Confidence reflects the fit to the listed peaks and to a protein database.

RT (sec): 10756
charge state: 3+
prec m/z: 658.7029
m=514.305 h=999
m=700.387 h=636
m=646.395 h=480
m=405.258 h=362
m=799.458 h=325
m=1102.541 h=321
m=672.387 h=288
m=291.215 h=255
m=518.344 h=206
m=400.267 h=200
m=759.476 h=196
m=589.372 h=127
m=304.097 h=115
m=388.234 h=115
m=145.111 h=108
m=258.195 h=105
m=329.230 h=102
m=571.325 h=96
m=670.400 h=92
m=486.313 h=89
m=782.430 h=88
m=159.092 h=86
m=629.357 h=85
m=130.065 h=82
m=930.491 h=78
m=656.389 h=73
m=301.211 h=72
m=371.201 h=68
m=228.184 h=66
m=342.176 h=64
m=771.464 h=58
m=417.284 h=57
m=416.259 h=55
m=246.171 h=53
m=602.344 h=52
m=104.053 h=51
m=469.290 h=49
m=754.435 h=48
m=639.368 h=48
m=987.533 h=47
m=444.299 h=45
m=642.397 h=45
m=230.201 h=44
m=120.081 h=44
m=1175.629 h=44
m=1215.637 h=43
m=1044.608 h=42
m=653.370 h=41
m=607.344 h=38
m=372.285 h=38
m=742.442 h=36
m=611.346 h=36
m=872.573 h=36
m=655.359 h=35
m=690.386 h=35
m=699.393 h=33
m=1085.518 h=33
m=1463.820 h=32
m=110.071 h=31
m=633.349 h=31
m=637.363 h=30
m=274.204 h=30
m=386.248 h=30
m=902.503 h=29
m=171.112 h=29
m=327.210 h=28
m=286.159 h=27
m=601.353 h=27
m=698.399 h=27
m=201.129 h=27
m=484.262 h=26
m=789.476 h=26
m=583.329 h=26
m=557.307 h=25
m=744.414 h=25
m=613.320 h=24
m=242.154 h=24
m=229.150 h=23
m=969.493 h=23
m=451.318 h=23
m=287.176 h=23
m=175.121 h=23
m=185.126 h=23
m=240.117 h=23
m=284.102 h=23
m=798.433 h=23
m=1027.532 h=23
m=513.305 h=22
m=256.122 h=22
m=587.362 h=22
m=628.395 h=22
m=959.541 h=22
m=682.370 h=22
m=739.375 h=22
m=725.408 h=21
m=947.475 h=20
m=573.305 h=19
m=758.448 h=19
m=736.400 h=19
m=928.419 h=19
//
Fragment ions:
y1 +K[iTRAQ4plex] 291.215
y2 +N 405.258
y3 +L 518.344
y4 +A 589.372
y5 +G 646.395
y6 +L 759.476
y7 +L 872.573
y9 +GD 1044.608
b1 +[iTRAQ4plex]-L 258.195
b2 +A 329.230
b3 +A 400.267
b4 +N 514.305
b5 +W 700.387
b6 +V 799.458
b7 +M 930.491
b8 +G 987.533
b9 +D 1102.541
b10 +L 1215.637
y2-NH3 388.234
y11-NH3++ 629.357
b5-H2O 682.370
b6-NH3 782.430
b8-H2O 969.493
b9-NH3 1085.518
a1 230.201
a4 486.313
a6 771.464
a7 902.503
int LG 171.112
int MGD 304.097
immonium M 104.053
immonium W 159.092
tag ion 145.111
Hits: {"[iTRAQ4plex]-LAANWVMGDLLGALNK[iTRAQ4plex]": "almost certain"}
Mods: an iTRAQ 4-plex tag on the N-terminus and an iTRAQ 4-plex tag on K16; Formula: C84[13C]6H148N22[15N]2O23S; Matched intensity: 67%; Species: Acidithiobacillus ferrooxidans; Residues the ladder does not order: none

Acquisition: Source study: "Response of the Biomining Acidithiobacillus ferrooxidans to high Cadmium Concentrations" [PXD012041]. The biological material was derived from Acidithiobacillus ferrooxidans ATCC 53993. Recorded for this sample: strain: ATCC 53993; material: cells; itraq mix: control (114), adapted to 100 mM CdSO4 (115), 60 min shock in 75 mM CdSO4 (116). Cleaved with trypsin. The instrument used was TripleTOF 5600.